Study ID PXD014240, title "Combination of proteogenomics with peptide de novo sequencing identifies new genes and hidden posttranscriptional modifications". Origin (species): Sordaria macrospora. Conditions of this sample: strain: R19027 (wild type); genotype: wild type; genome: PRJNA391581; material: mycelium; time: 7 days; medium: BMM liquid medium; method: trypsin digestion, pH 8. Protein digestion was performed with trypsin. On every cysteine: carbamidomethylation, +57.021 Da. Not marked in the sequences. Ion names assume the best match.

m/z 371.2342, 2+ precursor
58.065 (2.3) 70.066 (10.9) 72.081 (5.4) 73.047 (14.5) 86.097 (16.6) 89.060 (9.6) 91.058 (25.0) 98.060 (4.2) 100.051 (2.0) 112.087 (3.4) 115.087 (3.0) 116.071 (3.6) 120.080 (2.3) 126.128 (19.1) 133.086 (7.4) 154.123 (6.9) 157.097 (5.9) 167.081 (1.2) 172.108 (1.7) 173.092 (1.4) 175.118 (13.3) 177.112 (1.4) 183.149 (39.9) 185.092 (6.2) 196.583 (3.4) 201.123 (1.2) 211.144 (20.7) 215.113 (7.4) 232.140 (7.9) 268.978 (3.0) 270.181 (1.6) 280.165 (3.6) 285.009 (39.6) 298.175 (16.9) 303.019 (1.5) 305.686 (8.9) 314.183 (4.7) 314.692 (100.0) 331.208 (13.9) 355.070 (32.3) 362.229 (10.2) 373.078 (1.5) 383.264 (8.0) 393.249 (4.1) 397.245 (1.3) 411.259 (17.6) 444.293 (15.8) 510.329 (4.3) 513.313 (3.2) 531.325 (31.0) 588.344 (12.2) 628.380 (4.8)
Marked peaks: 175.118 is y1 +R, 232.140 is y2 +G, 331.208 is y3 +V, 444.293 is y4 +I, 531.325 is y5 +S, 628.380 is y6 +P, 314.692 is y6^2+, 211.144 is b2 +LP, 298.175 is b3 +S, 411.259 is b4 +I, 510.329 is b5 +V, 215.113 is y2-17, 314.183 is y3-17, 513.313 is y5-18, 305.686 is y6-18^2+, 280.165 is b3-18, 393.249 is b4-18, 183.149 is a2, 270.181 is a3, 383.264 is a4, 362.229 is parent-18^2+, 157.097 is internal VG, 167.081 is internal PS-18, 185.092 is internal PS, 201.123 is internal SI, 397.245 is internal PSIV, 70.066 is imm P, 72.081 is imm V, 86.097 is imm L/I, 112.087 is imm R-17
Leading candidate: LPSIVGR (confidence 99%)
PTMs: none | Elemental formula: C33H60N10O9 | Calculated mass: 740.4545 Da | Mass error: -0.8 ppm | Share of listed intensity explained: 66% | Organism: Sordaria macrospora | Precursor neutral mass: 740.454 Da | Stretches of unproven order: none